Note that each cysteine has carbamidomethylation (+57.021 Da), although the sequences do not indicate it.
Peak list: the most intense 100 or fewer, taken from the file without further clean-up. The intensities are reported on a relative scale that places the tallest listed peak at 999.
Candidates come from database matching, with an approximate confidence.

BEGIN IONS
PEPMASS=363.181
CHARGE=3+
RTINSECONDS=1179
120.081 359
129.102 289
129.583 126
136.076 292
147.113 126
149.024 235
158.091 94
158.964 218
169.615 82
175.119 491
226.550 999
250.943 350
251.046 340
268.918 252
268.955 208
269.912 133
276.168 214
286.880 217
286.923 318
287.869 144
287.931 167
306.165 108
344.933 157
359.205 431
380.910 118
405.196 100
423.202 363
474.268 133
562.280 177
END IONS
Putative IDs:
1. KM(ox)FEIM(ox)TR (confidence 90%)
Calculated monoisotopic mass: 1086.5202 Da
Share of listed intensity explained: 30%
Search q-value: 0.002
Neutral mass: 1086.521 Da
Fragment matches: 175.12 [y1] | 276.17 [y2] | 423.20 [b3] | 158.09 [y1-NH3] | 129.58 [y2-H2O^2] | 359.21 [y3-CH4SO] | 405.20 [b3-H2O] | 120.08 [imm(F)]

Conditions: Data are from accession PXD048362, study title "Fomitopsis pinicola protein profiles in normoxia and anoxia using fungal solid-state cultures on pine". Origin (species): Fomitopsis pinicola. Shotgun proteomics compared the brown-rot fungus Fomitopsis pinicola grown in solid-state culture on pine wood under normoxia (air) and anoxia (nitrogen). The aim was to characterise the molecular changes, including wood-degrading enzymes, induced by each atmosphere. Enzyme used for proteolysis: trypsin. Which instrument? Orbitrap Exploris 480.